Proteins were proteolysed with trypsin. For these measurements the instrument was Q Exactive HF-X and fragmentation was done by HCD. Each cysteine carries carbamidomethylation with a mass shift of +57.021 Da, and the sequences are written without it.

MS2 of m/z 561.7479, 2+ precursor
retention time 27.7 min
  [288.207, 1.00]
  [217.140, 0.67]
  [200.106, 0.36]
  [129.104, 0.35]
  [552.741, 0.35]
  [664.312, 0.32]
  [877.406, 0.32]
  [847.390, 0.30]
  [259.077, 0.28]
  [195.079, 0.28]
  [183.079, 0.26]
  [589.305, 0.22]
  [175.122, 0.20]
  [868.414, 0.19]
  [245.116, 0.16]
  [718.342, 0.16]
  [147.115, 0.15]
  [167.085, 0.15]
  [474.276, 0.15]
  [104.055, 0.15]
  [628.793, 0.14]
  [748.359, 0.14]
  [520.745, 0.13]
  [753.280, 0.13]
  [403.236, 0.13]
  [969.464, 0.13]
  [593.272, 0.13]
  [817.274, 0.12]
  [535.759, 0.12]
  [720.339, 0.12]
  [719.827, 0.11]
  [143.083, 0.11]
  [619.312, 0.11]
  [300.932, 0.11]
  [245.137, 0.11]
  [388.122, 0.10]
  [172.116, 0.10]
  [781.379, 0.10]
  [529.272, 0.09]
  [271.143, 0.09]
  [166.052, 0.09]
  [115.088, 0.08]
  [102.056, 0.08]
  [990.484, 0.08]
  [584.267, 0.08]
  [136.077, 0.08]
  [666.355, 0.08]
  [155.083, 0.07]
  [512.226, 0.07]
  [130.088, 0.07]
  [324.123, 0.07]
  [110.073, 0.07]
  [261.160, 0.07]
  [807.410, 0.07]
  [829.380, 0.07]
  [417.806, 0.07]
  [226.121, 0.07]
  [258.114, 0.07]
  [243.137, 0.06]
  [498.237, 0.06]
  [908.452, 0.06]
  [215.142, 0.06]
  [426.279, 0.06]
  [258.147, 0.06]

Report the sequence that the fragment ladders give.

Precursor m/z = 561.7479, charge = 2+, neutral mass = 1121.481 Da.

y series read C-terminus first; origin at water plus a proton (19.018):
y1 175.122: +156.104 = R
y2 288.207: +113.085 = L/I
y3 403.236: +115.029 = D
y4 474.276: +71.040 = A
y5 589.305: +115.029 = D
y6 718.342: +129.037 = E
y7 847.390: +129.048 = E
Subtract the last y ion from the whole peptide (MH+): 275.10 = a gap that could be M(+15.99) + Q

That gives [gap 275.10]EEDADLR; these steps do not settle the rest. Each L may be isoleucine.

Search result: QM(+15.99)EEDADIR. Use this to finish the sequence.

275.10: QM(+15.99), 275.094 by calculation
Total: 1121.466 Da calculated, 1121.481 Da from the precursor.

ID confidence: 99%
Marked peaks: imm. E 102.056; imm. M 104.055; y1 175.122; b2-NH3 259.077; y2 288.207; b3-NH3 388.122; y3 403.236; y4 474.276; p-H2O^2+ 552.741; y5 589.305; y6 718.342; b7-H2O 817.274; y7-H2O 829.380; y7 847.390